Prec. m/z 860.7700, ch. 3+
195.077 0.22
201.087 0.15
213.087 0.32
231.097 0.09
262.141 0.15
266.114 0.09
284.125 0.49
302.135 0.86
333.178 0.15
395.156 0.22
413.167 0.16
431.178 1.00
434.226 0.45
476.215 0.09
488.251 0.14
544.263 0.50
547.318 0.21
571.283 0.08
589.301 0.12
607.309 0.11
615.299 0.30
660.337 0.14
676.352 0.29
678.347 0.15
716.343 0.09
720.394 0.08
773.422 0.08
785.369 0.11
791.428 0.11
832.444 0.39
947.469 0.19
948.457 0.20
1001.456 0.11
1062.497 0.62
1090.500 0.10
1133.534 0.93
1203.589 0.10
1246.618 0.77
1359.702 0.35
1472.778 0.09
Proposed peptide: [Acetyl]-STAELATSYAALILADDGVEITADK
Certainty: 99%
Theoretical neutral mass: 2579.2854 Da
Cleavages seen: 17 of 24
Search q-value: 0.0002
Source protein: Large ribosomal subunit protein P1 (SMACR_05520, A0A8S8ZTY9)
Location: 2-26
Neutral mass: 2579.288 Da
Order not fixed by the main ion series: S1-T2, S8-A11, G18-V19, E20-I21, D24-K25
Peak assignments: 201.09 is AE internal; 213.09 is b2-H2O; 231.10 is b2; 262.14 is y2; 284.13 is b3-H2O; 302.14 is b3; 333.18 is y3; 413.17 is b4-H2O; 431.18 is b4; 434.23 is y4; 544.26 is b5; 615.30 is b6; 676.35 is y6; 716.34 is b7; 785.37 is b8-H2O; 832.44 is y8; 947.47 is y9; 1062.50 is y10; 1090.50 is b11-H2O; 1133.53 is y11; 1203.59 is b12-H2O; 1246.62 is y12; 1359.70 is y13; 1472.78 is y14

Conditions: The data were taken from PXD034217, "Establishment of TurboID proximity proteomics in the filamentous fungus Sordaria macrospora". The sample was sourced from Sordaria macrospora. Sample conditions: material: mycelium; medium: Sordaria Westergaard's medium with 50 nM biotin and 40 mg/L arginine; time: 4 days growth; treatment: biotin boost 10 µM, 30 min; extract: biotin affinity purification (Strep-Tactin). Digestion protease: trypsin. What were the spectra measured on? Q Exactive HF. The software merged each recognised isotope cluster into one peak at charge 1.